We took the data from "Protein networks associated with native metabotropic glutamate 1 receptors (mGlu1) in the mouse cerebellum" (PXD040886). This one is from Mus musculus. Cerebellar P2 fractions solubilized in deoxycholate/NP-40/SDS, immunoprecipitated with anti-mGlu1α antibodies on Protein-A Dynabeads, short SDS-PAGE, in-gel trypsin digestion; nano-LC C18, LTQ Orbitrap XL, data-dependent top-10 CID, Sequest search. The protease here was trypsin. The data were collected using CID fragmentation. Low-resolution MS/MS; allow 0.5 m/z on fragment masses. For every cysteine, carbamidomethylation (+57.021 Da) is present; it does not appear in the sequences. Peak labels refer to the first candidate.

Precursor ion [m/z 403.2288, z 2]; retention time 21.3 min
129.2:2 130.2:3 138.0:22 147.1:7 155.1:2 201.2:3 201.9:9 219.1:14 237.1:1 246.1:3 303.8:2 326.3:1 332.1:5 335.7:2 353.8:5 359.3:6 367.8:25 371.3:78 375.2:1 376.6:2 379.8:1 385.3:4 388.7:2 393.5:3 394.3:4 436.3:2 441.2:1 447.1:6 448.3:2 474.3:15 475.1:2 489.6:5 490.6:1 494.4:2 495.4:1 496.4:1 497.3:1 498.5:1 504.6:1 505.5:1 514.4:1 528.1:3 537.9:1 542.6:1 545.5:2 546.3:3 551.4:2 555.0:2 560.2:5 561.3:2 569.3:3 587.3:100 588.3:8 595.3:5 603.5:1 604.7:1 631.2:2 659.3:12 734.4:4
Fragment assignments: y5 587.3, y6 2+ 367.8, y4 474.3, b2 219.1, b6 659.3, y5 isotope 588.3, y1 147.1, y3 359.3, b4 447.1, b5 560.2, b3 332.1, y6 734.4, precursor-H2O 2+ 394.3, y2 246.1, y5-H2O 569.3, b5 isotope 561.3
Call: AM(ox)LDIVK
P(correct): 99%
Lower-ranked matches: none in contention
Modified residues: oxidation on M2; Formula: C35H64N8O11S; Monoisotopic mass: 804.4415 Da; Mass error: +1.9 ppm; Cleavages seen: 6 of 6; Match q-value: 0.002